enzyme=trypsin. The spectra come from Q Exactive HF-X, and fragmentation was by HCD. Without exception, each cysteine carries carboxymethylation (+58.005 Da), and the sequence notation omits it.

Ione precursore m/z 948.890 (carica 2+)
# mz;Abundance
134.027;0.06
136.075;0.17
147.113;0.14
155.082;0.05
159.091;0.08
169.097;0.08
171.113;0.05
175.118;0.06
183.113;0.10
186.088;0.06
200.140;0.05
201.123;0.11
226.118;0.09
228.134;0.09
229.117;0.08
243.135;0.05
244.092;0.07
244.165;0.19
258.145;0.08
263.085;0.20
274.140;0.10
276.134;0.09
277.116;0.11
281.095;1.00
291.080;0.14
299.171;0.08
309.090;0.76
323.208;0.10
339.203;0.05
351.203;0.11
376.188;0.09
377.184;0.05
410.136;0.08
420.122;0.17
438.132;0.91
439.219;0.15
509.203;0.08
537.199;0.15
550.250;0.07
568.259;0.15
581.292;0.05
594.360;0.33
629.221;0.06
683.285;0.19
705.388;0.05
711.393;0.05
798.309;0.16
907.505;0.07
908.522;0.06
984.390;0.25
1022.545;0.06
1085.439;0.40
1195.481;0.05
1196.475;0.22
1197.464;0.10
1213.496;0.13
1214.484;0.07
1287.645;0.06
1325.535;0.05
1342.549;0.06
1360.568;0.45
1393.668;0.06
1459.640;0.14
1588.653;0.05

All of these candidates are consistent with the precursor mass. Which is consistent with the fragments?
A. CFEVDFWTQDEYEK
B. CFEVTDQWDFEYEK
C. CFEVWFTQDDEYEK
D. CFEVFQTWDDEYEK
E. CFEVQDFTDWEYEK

Selected: D, CFEVFQTWDDEYEK. Matched b and y ion counts: 11 for A, 9 for B, 12 for C, 14 for D and 9 for E.

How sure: 99%
Ion assignments: a(1) (134.027), Y immonium (136.075), y(1) (147.113), W immonium (159.091), int EV-CO (201.123), int EV (229.117), y(2)-H2O (258.145), int FQ (276.134), int FE (277.116), a(2) (281.095), b(2)-H2O (291.080), b(2) (309.090), int FEV (376.188), a(3) (410.136), b(3)-H2O (420.122), b(3) (438.132), y(3) (439.219), a(4) (509.203), b(4) (537.199), y(4)-H2O (550.250), y(4) (568.259), y(5) (683.285), y(6) (798.309), y(7) (984.390), y(8) (1085.439), y(9)-H2O (1195.481), b(9)-H2O (1196.475), b(9)-NH3 (1197.464), y(9) (1213.496), b(9) (1214.484), y(10)-H2O (1342.549), y(10) (1360.568), y(11) (1459.640)